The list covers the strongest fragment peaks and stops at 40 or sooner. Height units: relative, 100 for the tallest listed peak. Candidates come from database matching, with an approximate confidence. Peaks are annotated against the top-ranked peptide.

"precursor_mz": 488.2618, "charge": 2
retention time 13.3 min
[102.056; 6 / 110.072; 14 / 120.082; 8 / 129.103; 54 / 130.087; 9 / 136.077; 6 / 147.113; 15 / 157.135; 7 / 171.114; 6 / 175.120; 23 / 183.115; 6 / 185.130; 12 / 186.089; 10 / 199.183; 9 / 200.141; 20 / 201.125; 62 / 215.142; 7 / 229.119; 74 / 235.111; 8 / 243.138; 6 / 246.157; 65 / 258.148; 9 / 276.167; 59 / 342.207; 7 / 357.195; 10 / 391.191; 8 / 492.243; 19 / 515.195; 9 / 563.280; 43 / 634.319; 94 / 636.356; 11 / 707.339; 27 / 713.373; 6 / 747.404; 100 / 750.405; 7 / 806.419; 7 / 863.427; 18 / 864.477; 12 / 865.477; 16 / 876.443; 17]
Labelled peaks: 175.120 (y1 +R), 276.167 (y2 +T), 391.191 (y3 +D), 492.243 (y4 +T), 563.280 (y5 +A), 634.319 (y6 +A), 747.404 (y7 +I), 876.443 (y8 +E), 229.119 (b2 +VE), 342.207 (b3 +I), 201.125 (a2), 157.135 (int. IA-CO), 185.130 (int. IA), 102.056 (imm. E)
Proposed sequence: VEIAATDTR (confidence 0.99)
Molecular formula: C40H70N12O16; Theoretical neutral mass: 974.5033 Da; Precursor mass error: +5.9 ppm; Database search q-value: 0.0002; Source protein: Chemotaxis protein (C3Y92_15715, A0A4P6HT41); Residues: 66-74; Residues the ladder does not order: none

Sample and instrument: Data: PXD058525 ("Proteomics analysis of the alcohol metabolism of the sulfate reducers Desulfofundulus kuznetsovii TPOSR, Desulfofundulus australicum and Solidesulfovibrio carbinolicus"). The sample: material: cells; genotype: wild type; treatment: electron donor: methanol; dose: 20 mM; medium: sulfate basal medium with cobalt and vitamin B12; time: mid-exponential phase. Digest: trypsin. Spectra were recorded on Orbitrap Exploris 480 using HCD fragmentation.